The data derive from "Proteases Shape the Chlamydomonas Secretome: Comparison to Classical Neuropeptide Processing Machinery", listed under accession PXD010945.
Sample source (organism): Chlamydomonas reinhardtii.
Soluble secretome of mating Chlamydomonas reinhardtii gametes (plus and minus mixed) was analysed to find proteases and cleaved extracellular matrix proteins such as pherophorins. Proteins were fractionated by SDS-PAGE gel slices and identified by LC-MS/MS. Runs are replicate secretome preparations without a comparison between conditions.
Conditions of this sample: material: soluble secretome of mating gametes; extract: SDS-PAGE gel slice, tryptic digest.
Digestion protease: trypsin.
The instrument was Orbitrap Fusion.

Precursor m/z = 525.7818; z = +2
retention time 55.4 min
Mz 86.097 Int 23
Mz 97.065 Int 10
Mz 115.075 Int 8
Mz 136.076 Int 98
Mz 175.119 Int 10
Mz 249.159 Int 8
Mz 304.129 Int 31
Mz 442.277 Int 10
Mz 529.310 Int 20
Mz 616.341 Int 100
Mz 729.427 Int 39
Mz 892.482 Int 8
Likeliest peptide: GTYLSSPAVR (0.99)
Molecular formula: C46H75N13O15; Calculated mass: 1049.5506 Da; Mass error: -1.4 ppm; Intensity explained: 93%; Taxon: Chlamydomonas reinhardtii; Order not fixed by the main ion series: G1-T2, P7-V9
What each peak is: Imm-L/I = 86.097, Imm-Y = 136.076, y1 = 175.119, b3-H2O = 304.129, y4 = 442.277, y5 = 529.310, y6 = 616.341, y7 = 729.427, y8 = 892.482